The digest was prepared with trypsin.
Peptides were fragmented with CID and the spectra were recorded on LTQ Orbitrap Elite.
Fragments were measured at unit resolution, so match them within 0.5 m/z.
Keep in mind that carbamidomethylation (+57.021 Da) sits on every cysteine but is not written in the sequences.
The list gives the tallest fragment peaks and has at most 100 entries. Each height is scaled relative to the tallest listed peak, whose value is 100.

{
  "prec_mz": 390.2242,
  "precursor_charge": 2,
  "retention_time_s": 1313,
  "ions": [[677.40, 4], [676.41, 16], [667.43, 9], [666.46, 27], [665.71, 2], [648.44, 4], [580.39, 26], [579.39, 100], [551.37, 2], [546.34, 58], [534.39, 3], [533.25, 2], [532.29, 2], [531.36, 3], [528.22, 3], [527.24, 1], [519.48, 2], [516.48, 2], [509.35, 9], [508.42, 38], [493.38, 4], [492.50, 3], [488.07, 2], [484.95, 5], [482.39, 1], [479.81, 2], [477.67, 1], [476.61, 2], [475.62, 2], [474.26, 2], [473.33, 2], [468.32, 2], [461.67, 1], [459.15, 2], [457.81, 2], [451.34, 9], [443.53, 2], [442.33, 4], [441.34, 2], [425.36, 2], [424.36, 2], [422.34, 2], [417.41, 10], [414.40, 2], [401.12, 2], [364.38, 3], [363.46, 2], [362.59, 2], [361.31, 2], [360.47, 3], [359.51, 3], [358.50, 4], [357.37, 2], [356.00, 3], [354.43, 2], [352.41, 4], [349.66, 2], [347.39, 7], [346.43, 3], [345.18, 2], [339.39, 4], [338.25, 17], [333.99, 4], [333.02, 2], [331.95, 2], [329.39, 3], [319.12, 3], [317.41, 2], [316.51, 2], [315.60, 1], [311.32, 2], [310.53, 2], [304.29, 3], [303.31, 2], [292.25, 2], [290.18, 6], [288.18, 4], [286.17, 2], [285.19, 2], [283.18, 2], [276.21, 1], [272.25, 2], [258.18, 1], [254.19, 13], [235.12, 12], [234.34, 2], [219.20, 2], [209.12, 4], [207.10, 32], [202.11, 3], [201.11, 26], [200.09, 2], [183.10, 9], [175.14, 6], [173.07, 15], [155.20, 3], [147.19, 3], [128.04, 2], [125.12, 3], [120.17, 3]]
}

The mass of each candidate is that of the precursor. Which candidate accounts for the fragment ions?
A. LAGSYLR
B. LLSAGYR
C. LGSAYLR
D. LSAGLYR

Best fit: D

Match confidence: 0.99
Matched peaks:
ion	m/z
y5	579.39
y4	508.42
y6	666.46
b2	201.11
y5 isotope	580.39
y2	338.25
a2	173.07
b3-H2O	254.19
y6 isotope	667.43
y4 isotope	509.35
y3	451.34
b2-H2O	183.10
y1	175.14
b5	442.33
y6-H2O	648.44
b5-H2O	424.36